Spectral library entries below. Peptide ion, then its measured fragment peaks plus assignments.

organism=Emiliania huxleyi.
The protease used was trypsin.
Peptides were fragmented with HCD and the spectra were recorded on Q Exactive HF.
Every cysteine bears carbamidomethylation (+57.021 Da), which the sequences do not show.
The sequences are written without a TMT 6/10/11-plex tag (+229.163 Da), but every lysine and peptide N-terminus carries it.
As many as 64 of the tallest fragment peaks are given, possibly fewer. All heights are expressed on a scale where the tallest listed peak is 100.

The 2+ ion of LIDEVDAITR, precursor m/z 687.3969
100.05;5
112.09;4 (imm R-17)
115.09;4
116.07;7
120.08;9
136.08;5
144.08;8
157.13;6 (AI-28 internal)
158.09;15 (y_1-17)
173.15;6
175.12;41 (y_1)
176.16;5
183.11;3
185.13;4 (AI internal)
186.15;9
188.16;8
215.10;4 (VD internal)
215.14;4 (IT internal)
216.13;4
229.17;7
230.17;100 (intact tag)
241.13;3
245.08;4 (DE internal)
248.18;3
259.14;22 (y_2-17)
276.17;6 (y_2)
286.14;3 (VDA internal)
315.26;31 (a_1)
326.13;4 (DEV-18 internal)
342.25;3
343.25;49 (b_1)
344.14;4 (DEV internal)
358.16;3 (IDE internal)
372.22;3 (y_3-17)
376.28;8
389.25;4 (y_3)
415.18;3 (EVDA internal)
428.34;6 (a_2)
442.28;3 (y_4-18)
443.26;4 (y_4-17)
443.28;3
456.34;19 (b_2)
460.29;89 (y_4)
491.30;3
515.34;3
530.21;3
570.36;4
571.37;45 (b_3)
575.32;3 (y_5)
590.35;4
672.41;7 (a_4)
674.38;8 (y_6)
689.42;3
700.41;36 (b_4)
785.41;3 (y_7-18)
799.48;6 (b_5)
803.43;20 (y_7)
914.50;33 (b_6)
918.45;7 (y_8)
985.54;13 (b_7)
1031.54;11 (y_9)
1144.62;3
1216.65;6
1218.67;6
Confidence: very high, 99%

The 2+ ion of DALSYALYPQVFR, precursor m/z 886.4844
110.07;5
115.09;9
120.08;29 (imm F)
136.08;41 (imm Y)
141.10;4
147.08;5
155.08;4
158.09;12 (y_1-17)
159.09;10
169.13;5
173.15;10
175.12;33 (y_1)
176.16;7
183.15;4
186.15;11
188.16;12
190.10;7
219.15;4
226.12;42 (PQ internal)
230.17;100 (intact tag)
233.13;7
247.20;9
248.18;14
273.21;34
287.19;7
301.21;19
305.16;5 (y_2-17)
317.20;4 (a_1)
322.14;5 (SYA internal)
325.19;21 (PQV internal)
329.24;5
343.25;7
345.20;74 (b_1)
359.21;4
376.28;25
381.21;4
388.24;31 (a_2)
414.29;10
416.23;45 (b_2)
444.26;4
473.26;5
473.33;5
501.32;10 (a_3)
517.28;7
529.32;25 (b_3)
598.34;12 (b_4-18)
604.31;17
616.35;19 (b_4)
629.34;7 (y_5-17)
646.37;14 (y_5)
647.36;12
675.35;31
746.42;5
751.42;4 (a_5)
761.40;6 (b_5-18)
774.42;11
779.41;12 (b_5)
850.45;25 (b_6)
922.52;6 (y_7)
963.54;16 (b_7)
993.55;9 (y_8)
1244.65;4
1405.75;5
1427.77;4 (y_12)
Confidence: very high, 99%